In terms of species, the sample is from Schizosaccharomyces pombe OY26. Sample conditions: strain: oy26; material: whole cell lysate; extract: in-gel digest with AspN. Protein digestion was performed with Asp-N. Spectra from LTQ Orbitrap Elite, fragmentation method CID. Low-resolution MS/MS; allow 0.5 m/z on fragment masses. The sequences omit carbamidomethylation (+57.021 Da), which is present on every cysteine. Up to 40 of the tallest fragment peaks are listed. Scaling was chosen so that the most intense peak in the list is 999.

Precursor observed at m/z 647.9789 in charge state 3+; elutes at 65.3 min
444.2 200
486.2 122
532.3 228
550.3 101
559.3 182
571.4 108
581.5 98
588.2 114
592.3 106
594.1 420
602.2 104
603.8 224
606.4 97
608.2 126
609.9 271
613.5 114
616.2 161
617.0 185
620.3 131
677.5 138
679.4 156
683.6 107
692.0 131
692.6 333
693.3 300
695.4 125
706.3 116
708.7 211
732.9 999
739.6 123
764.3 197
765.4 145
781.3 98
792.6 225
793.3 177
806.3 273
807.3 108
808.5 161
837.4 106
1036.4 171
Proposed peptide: DDKTVPHIGWNSCAVRS, probability 0.90
Molecular formula: C82H128N26O27S
Monoisotopic mass: 1940.9163 Da
Precursor mass error: -0.7 ppm
Source protein: Imidazole glycerol phosphate synthase hisHF (his4, O94303)
Location: 112-128
Organism: Schizosaccharomyces pombe
Observed mass: 1940.915 Da
Interpreted peaks:
592.3 → y5
679.4 → y6
1036.4 → y9
692.6 → y12 2+
792.6 → y14 2+
559.3 → b5
732.9 → y13-H2O 2+
793.3 → y7 or b7